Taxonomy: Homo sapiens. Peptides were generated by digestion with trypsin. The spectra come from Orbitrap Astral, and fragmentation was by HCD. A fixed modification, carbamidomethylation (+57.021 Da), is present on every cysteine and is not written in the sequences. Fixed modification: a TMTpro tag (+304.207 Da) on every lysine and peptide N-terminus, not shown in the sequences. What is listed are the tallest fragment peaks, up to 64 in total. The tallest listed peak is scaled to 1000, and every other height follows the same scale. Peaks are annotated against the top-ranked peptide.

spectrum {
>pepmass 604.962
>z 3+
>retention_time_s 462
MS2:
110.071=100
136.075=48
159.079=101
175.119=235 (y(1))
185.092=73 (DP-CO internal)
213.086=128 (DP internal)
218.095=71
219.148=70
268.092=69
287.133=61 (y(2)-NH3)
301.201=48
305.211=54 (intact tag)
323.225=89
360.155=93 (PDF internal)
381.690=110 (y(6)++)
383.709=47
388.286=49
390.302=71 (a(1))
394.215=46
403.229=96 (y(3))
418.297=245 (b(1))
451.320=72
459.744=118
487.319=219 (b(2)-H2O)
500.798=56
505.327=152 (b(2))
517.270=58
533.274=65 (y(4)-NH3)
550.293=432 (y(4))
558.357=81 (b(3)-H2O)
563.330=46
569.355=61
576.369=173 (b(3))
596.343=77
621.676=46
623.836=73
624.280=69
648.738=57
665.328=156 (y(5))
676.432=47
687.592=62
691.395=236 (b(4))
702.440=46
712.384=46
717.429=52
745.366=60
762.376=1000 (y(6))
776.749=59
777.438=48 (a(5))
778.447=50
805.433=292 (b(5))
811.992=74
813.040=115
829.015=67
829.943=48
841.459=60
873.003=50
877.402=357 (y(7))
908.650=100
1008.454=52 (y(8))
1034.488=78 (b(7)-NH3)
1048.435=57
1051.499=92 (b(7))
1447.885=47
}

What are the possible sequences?
LSADNMDPDFVER (prob. 99%)

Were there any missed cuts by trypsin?
None.

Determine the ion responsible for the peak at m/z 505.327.
mz=505.327; ion=b(2); description=the first 2 residues (LS), charge 1+

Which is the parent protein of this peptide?
Sorting nexin-4 (SNX4, O95219), residues 141 to 153.